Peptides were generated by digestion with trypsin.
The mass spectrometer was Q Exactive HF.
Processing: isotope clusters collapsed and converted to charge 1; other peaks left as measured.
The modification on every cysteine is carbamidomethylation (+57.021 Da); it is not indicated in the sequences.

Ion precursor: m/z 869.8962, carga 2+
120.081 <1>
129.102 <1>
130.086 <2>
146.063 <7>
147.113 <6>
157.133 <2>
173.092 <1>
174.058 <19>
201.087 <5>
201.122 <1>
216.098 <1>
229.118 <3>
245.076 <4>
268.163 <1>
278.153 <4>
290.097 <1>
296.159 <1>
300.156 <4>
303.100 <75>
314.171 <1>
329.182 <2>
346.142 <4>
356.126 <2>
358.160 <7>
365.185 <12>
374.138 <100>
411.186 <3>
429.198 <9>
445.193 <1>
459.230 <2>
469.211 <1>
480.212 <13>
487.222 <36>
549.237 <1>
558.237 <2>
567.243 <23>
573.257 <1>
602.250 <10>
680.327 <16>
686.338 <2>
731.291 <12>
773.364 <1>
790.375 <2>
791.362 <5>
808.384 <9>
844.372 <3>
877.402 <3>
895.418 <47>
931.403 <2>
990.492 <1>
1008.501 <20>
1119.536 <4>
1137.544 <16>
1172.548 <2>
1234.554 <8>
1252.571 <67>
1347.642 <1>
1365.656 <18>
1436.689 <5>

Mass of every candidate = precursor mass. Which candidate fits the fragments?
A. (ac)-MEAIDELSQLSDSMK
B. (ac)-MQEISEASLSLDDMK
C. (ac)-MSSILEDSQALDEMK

A, i.e. (ac)-MEAIDELSQLSDSMK. b and y ion matches: 22 for A, 3 for B and 3 for C.

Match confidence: confident, 99%
Fragment ions: {"b(3)": 374.138, "b(2)": 303.100, "y(11)": 1252.571, "y(8)": 895.418, "b(4)": 487.222, "y(5)": 567.243, "y(9)": 1008.501, "b(1)": 174.058, "y(12)": 1365.656, "y(6)": 680.327, "y(10)": 1137.544, "y(4)": 480.212, "y(3)": 365.185, "b(6)": 731.291, "b(5)": 602.250, "y(7)": 808.384, "internal-EAID": 429.198, "y(11)-H2O": 1234.554, "internal-IDE": 358.160, "a(1)": 146.063, "y(1)": 147.113, "y(13)": 1436.689, "internal-EA": 201.087, "y(7)-NH3": 791.362, "y(10)-H2O": 1119.536, "internal-DE": 245.076, "y(2)": 278.153, "internal-AID": 300.156, "a(3)": 346.142, "b(7)": 844.372, "y(8)-H2O": 877.402, "internal-ID": 229.118, "a(4)": 459.230, "y(7)-H2O": 790.375, "b(10)": 1172.548, "b(8)": 931.403, "b(3)-H2O": 356.126, "y(1)-NH3": 130.086, "internal-LSQ": 329.182, "y(1)-H2O": 129.102, "internal-LS": 201.122, "internal-EAI": 314.171, "internal-EA-CO": 173.092, "y(12)-H2O": 1347.642, "b(4)-H2O": 469.211, "internal-SQ": 216.098, "y(5)-H2O": 549.237, "internal-SDS": 290.097, "internal-DELS": 445.193, "internal-EAI-H2O": 296.159, "y(9)-H2O": 990.492}